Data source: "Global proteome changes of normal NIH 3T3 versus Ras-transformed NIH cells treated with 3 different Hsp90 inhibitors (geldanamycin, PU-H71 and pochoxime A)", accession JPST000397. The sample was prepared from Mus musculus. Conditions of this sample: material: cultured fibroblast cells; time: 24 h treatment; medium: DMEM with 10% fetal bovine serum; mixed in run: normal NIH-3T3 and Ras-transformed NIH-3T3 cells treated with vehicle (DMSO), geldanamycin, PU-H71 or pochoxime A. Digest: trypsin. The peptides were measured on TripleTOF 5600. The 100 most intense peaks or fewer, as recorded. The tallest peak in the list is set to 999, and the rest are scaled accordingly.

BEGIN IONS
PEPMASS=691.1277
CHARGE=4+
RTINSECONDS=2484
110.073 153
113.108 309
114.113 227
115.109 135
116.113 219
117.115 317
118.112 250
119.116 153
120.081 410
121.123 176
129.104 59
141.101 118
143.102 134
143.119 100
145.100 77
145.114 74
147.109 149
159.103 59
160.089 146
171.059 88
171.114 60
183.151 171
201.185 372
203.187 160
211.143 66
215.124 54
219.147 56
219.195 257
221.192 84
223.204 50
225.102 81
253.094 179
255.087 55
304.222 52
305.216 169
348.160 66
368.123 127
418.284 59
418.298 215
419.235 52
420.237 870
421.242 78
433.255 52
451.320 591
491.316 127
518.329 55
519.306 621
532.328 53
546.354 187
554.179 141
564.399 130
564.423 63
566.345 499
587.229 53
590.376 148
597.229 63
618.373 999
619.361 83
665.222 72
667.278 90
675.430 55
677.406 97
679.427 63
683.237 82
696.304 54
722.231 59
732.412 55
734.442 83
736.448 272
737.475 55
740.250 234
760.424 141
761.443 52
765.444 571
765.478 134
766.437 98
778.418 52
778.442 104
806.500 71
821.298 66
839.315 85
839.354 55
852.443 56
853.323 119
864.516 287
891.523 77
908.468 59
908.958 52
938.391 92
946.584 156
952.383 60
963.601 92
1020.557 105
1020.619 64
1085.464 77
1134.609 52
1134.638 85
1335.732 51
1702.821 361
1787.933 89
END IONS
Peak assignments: 451.32 is y1; 566.35 is y2; 679.43 is y3; 736.45 is y4; 946.58 is y6; 778.42 is y11++; 420.24 is b1; 519.31 is b2; 618.37 is b3; 765.44 is b4; 864.52 is b5; 963.60 is b6; 1020.62 is b7; 1335.73 is b10; 1702.82 is b13; 908.47 is b14++; 491.32 is a2; 590.38 is a3; 143.12 is IG-CO internal; 171.11 is IG internal; 211.14 is IP internal; 253.09 is DH internal; 368.12 is DHD internal; 110.07 is immonium H; 113.11 is reporter; 114.11 is reporter; 115.11 is reporter; 116.11 is reporter; 117.12 is reporter; 118.11 is reporter; 119.12 is reporter; 121.12 is reporter; 421.24 is b1 13C
Possible peptides:
#1 [+304.2054]-DVVFVVGEGEDHDIPIGIDK[+304.2054] | 0.99
PTMs: an iTRAQ 8-plex tag on the N-terminus and an iTRAQ 8-plex tag on K20; Precursor error: +0.8 ppm; Bonds covered: 15 of 19; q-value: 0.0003; From protein: Peptidyl-prolyl cis-trans isomerase FKBP5 (Fkbp5, Q64378); Position in protein: 185-204